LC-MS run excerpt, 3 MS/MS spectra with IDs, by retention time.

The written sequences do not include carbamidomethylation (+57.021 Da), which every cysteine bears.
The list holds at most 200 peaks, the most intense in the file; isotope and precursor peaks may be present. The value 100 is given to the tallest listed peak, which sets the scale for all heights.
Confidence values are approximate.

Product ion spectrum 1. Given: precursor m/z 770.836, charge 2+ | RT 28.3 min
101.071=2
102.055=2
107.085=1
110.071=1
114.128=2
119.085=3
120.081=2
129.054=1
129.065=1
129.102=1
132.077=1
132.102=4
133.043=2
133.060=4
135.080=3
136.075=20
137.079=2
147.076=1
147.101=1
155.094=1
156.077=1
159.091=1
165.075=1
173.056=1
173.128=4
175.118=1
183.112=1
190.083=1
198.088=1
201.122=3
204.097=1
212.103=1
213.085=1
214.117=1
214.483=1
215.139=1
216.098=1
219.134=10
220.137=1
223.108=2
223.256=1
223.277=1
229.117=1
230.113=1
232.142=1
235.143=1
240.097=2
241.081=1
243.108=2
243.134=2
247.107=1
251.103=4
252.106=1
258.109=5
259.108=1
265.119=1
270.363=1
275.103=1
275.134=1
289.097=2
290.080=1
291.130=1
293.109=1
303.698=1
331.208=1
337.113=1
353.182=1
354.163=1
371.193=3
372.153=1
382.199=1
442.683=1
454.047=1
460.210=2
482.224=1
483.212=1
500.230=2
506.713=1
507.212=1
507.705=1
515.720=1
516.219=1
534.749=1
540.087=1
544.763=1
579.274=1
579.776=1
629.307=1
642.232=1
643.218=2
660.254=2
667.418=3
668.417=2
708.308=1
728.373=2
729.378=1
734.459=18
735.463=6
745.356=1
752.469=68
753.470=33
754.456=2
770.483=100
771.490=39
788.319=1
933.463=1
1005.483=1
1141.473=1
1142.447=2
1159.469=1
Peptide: QEIECQNQEYSL (confidence 99%)
Labelled peaks: 101.07 a1, 102.06 imm. E, 132.10 y1, 133.04 imm. C(cam), 136.08 imm. Y, 137.08 imm. Y 13C, 201.12 y2-18, 219.13 y2, 220.14 y2 13C, 230.11 a2, 240.10 b2-18, 241.08 b2-17, 258.11 b2, 353.18 b3-18, 354.16 b3-17, 371.19 b3, 372.15 int. NQE, 382.20 y3, 482.22 b4-18, 483.21 b4-17, 500.23 b4, 788.32 b6, 1141.47 b9-18, 1142.45 b9-17, 1159.47 b9

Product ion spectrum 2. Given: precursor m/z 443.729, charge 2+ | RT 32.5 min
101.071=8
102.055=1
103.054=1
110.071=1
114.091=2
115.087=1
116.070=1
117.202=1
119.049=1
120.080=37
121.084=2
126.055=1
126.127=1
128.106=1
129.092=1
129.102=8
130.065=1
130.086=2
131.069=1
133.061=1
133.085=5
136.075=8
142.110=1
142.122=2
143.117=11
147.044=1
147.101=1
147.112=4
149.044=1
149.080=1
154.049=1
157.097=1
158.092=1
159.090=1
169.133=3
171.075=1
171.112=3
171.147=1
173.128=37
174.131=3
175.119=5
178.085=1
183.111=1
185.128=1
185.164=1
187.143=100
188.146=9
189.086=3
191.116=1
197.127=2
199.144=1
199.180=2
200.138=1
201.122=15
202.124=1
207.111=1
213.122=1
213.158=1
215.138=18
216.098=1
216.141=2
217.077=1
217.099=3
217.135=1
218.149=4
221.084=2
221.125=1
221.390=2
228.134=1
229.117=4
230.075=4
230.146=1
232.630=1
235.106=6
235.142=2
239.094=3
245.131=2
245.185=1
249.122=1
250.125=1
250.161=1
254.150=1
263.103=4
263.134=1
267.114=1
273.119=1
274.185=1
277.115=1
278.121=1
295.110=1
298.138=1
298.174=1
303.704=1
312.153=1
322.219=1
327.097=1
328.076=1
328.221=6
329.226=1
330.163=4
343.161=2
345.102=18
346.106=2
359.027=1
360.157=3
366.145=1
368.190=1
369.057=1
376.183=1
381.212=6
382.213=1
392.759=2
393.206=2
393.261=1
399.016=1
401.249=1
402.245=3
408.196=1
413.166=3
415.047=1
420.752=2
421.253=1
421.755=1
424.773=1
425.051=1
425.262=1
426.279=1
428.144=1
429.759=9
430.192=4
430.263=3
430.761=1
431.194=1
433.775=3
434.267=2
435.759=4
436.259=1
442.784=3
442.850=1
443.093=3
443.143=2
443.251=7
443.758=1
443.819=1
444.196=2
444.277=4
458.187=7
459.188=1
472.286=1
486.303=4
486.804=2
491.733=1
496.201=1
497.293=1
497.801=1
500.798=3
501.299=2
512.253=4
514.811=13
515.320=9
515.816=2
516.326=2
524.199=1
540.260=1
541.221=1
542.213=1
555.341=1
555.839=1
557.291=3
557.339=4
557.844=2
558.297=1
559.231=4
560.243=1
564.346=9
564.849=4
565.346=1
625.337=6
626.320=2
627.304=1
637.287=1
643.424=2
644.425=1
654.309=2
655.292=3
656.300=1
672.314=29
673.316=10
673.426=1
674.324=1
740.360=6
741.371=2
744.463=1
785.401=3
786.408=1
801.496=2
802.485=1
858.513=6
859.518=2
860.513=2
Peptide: TIDNDIPV (confidence 90%)
Labelled peaks: 187.14 a2, 188.15 a2 13C, 197.13 b2-18, 215.14 b2, 216.14 b2 13C, 312.15 b3-18, 328.22 y3, 329.23 y3 13C, 330.16 b3, 343.16 int. IDN, 345.10 int. DND, 346.11 int. DND 13C, 458.19 int. IDND, 459.19 int. IDND 13C, 540.26 y5-17, 541.22 b5-18, 557.29 y5, 558.30 y5 13C, 559.23 b5, 654.31 b6-18, 655.29 b6-17, 656.30 b6-17 13C, 672.31 b6, 673.32 b6 13C, 674.32 b6 13C2, 785.40 y7, 786.41 y7 13C

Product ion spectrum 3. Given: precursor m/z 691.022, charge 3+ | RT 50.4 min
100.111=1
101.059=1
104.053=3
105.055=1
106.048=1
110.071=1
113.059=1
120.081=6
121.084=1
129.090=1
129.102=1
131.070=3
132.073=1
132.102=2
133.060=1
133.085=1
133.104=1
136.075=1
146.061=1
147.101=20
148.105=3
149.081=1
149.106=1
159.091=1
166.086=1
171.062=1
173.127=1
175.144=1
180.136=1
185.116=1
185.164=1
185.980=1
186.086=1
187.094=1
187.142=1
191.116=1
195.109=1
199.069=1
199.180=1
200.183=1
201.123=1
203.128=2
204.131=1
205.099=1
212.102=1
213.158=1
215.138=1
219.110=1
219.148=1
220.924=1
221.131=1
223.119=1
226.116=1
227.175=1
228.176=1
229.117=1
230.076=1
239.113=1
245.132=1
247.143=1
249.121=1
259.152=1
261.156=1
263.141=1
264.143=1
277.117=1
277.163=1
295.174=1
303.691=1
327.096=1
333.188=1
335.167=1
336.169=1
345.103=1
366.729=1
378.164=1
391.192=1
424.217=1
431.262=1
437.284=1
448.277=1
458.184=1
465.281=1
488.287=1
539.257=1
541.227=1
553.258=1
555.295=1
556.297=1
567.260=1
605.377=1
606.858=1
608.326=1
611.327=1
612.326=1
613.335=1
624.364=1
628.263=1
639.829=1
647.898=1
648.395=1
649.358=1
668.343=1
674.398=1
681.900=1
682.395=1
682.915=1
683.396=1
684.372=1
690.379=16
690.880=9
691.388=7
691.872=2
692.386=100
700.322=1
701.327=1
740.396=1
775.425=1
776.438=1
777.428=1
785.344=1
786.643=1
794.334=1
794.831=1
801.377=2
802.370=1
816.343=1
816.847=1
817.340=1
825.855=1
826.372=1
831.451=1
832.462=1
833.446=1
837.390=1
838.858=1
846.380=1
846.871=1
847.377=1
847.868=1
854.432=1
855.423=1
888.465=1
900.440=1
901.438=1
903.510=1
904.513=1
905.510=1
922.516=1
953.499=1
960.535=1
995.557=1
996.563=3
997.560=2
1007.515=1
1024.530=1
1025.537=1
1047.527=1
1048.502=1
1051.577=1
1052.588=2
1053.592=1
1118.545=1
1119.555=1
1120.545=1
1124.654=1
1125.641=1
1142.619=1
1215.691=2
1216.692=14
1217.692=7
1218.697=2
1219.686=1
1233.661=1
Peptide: ILVGQGNDGVAFVTFEYNK (confidence 99%)
Labelled peaks: 120.08 imm. F, 121.08 imm. F 13C, 129.10 y1-18, 136.08 imm. Y, 199.18 a2, 200.18 a2 13C, 227.18 b2, 228.18 b2 13C, 261.16 y2, 424.22 y3, 553.26 y4, 700.32 y5, 701.33 y5 13C, 801.38 y6, 837.39 b9-17, 854.43 b9, 900.44 y7, 901.44 y7 13C, 953.50 b10, 1007.52 b11-17, 1024.53 b11, 1025.54 b11 13C, 1047.53 y8, 1118.55 y9, 1119.56 y9 13C

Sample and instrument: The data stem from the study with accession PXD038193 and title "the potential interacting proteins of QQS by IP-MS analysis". This sample is of Arabidopsis thaliana origin. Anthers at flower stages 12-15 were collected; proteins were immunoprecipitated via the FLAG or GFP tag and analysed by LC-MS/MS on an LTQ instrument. The sample: material: anthers; time: flower stage 12-15; genotype: wild type; extract: anti-GFP immunoprecipitation. The sample was digested using trypsin. The mass spectrometer used was LTQ, with HCD as the fragmentation method.